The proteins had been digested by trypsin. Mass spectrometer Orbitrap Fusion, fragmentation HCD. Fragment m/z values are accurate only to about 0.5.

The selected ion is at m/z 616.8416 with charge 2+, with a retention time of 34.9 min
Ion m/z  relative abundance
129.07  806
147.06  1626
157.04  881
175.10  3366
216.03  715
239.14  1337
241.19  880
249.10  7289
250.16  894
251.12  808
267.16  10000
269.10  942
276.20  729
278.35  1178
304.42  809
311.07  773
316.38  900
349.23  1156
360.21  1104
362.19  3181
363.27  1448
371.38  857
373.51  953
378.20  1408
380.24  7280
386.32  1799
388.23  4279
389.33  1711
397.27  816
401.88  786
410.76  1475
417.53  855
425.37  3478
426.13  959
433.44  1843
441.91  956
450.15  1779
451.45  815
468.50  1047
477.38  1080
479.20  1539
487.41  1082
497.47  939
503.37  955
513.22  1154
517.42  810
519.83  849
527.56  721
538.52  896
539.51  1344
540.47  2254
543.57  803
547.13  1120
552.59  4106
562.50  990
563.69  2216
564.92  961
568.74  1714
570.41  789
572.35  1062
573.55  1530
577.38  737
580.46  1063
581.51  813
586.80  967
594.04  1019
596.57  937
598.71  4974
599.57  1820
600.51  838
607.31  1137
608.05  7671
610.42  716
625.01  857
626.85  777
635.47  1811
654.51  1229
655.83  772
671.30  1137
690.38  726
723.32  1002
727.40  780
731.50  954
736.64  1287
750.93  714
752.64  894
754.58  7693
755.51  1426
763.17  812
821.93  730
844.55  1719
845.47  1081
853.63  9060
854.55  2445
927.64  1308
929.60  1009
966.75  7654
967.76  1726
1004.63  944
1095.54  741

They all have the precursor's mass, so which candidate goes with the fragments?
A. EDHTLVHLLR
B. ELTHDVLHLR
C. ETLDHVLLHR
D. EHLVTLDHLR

Best fit: D
Matches (b and y ions) = 6 for A, 6 for B, 6 for C and 12 for D.

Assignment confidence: 99%
Fragment annotation: 175.10 -> y(1), 425.37 -> y(3), 540.47 -> y(4), 754.58 -> y(6), 853.63 -> y(7), 966.75 -> y(8), 552.59 -> y(9)++, 267.16 -> b(2), 380.24 -> b(3), 479.20 -> b(4), 580.46 -> b(5), 249.10 -> b(2)-H2O, 362.19 -> b(3)-H2O, 562.50 -> b(5)-H2O, 927.64 -> b(8)-H2O, 239.14 -> a(2), 451.45 -> a(4), 608.05 -> precursor-H2O++, 755.51 -> y(6) M+1, 854.55 -> y(7) M+1, 967.76 -> y(8) M+1